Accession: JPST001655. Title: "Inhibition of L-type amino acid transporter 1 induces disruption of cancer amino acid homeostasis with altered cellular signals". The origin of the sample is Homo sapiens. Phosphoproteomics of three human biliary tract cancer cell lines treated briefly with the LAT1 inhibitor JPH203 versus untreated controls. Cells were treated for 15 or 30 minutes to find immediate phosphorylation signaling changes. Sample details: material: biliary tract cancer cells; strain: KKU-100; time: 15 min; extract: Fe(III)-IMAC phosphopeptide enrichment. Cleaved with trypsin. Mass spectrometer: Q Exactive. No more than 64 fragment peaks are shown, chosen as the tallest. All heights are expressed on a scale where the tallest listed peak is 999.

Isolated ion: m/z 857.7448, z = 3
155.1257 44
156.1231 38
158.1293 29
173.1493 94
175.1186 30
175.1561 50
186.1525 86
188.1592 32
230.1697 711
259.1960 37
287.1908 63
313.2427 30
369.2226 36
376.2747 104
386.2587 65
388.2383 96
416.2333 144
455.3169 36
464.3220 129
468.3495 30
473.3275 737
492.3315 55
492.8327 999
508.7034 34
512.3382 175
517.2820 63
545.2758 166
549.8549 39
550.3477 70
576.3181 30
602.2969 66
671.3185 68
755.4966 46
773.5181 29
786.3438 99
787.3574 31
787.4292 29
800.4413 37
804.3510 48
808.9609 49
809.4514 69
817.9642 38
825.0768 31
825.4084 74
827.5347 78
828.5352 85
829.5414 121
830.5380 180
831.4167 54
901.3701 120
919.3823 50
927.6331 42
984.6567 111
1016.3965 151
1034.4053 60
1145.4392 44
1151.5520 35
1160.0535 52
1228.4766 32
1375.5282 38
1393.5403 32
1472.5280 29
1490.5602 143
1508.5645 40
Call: (+229.16)-GEEGS(+79.97)DDDETENGPK(+229.16)PK(+229.16) [likely]; else (+229.16)-GEEGSDDDET(+79.97)ENGPK(+229.16)PK(+229.16) [unlikely]
The site of the modification is ambiguous.
Protein match: RNA polymerase-associated protein CTR9 homolog (CTR9, Q6PD62) | Position in protein: 966-982 | Taxon: Homo sapiens
What each peak is (best match):
230.17 tag ion
259.20 a1
287.19 b1
376.27 y1
388.24 a2
416.23 b2
455.32 y2-H2O
464.32 y4++
473.33 y2
492.83 y5++
512.34 int(GPK(+229.16))
517.28 a3
545.28 b3
549.85 y6++
602.30 b4
671.32 b5-H3PO4
786.34 b6-H3PO4
825.08 precursor-H3PO4+++
825.41 precursor-H3PO4+++ isotope
901.37 b7-H3PO4
927.63 y4
984.66 y5
1016.40 b8-H3PO4
1145.44 b9-H3PO4
1375.53 b11-H3PO4